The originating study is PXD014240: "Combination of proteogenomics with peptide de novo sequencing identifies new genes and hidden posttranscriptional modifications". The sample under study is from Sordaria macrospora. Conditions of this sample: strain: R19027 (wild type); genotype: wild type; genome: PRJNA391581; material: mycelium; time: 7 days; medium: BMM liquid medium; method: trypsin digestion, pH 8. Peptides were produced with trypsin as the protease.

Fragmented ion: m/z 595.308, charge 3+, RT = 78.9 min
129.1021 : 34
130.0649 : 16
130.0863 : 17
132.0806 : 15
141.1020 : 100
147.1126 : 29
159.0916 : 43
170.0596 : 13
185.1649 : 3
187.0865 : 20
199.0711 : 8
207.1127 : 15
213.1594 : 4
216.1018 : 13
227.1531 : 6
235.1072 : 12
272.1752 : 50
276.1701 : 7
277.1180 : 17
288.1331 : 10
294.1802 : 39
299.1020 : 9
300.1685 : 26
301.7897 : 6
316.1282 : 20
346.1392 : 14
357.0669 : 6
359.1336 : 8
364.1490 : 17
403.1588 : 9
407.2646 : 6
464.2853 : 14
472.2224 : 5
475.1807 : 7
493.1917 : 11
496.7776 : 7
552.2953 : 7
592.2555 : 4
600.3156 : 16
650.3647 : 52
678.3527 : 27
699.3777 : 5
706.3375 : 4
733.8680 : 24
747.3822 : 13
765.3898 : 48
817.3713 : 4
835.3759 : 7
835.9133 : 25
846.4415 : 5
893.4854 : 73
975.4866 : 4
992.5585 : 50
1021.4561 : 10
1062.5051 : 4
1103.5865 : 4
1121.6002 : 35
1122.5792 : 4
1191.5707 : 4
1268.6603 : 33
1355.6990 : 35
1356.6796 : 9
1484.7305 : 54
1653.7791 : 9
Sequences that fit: {"IWESFEVKDWGLFK": "firm"}
Formula: C88H122N18O22
Explained intensity: 74%
Backbone bonds with an ion: 13 of 13
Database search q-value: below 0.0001
From protein: Ran guanine nucleotide release factor (SMACR_05916, A0A8S8ZTW3)
Protein positions: 185-198
Protein's organism: Sordaria macrospora
Residues the ladder does not order: none
Peak annotations:
893.4854	y7
1484.7305	y12
650.3647	y5
992.5585	y8
272.1752	a2
765.3898	y6
159.0916	imm. W
294.1802	y2
1355.6990	y11
1121.6002	y9
129.1021	y1-18
1268.6603	y10
147.1126	y1
678.3527	y11(2+)
300.1685	b2
835.9133	y13(2+)
733.8680	y12-18(2+)
316.1282	int. WE
277.1180	int. FE
364.1490	int. ESF
130.0863	y1-17
207.1127	int. SF-28
346.1392	int. ESF-18
464.2853	y4
747.3822	y6-18
235.1072	int. SF
493.1917	int. ESFE
288.1331	int. WE-28
1653.7791	y13-17
403.1588	int. WES
359.1336	int. DWG
496.7776	y8(2+)
276.1701	y2-18
552.2953	y9-18(2+)
407.2646	y3
1103.5865	y9-18